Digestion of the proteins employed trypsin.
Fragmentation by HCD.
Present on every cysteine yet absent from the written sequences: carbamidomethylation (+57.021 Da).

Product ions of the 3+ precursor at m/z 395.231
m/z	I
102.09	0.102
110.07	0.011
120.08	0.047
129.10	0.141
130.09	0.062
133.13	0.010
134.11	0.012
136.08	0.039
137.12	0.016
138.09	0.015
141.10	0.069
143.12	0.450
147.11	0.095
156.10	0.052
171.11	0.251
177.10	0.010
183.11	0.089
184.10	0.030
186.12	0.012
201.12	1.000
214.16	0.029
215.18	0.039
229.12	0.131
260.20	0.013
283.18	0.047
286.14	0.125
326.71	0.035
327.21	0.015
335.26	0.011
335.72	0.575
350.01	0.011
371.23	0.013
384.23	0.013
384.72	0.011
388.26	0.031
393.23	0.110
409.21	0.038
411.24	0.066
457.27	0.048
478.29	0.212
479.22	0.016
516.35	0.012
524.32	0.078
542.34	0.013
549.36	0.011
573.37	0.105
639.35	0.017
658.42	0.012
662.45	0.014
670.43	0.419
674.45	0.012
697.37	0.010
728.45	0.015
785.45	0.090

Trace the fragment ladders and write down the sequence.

Precursor m/z = 395.231, charge = 3+, neutral mass = 1182.671 Da.

Starting from water plus a proton (19.018), the y series reads from the C-terminus:
y1 147.11: +128.09 = K
y2 260.20: +113.09 = L/I
y3 388.26: +128.06 = Q
y4 516.35: +128.09 = K
y5 573.37: +57.02 = G
y6 670.43: +97.06 = P
y7 785.45: +115.02 = D
MH+ - last y ion: 398.23 = a stretch of undetermined residues

Series: b; read from: N-terminus; start: a proton (1.007):
b2 229.12: +228.11 = possibly D + L/I, or E + V, or M + P (order not shown)
b3 286.14: +57.02 = G

Joining the ladders at b 286.14 and y 785.45: 113.10 = L/I

That gives {228.11}GLDPGKQLK; these steps do not settle the rest. Each L may be isoleucine.

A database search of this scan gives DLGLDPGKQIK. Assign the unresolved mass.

228.11: DL, 228.111 by calculation
The whole peptide comes to 1182.661 Da, against 1182.671 measured.

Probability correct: 99%
Identified fragments: 129.10 -> y1-H2O; 130.09 -> y1-NH3; 143.12 -> int. LG-CO; 147.11 -> y1; 171.11 -> int. LG; 186.12 -> int. GK; 201.12 -> a2; 229.12 -> b2; 260.20 -> y2; 283.18 -> int. PGK; 286.14 -> b3; 327.21 -> y6-NH3++; 335.72 -> y6++; 371.23 -> y3-NH3; 384.23 -> y7-H2O++; 384.72 -> y7-NH3++; 388.26 -> y3; 393.23 -> y7++; 411.24 -> int. PGKQ; 478.29 -> y9++; 516.35 -> y4; 524.32 -> int. PGKQI; 573.37 -> y5; 670.43 -> y6; 785.45 -> y7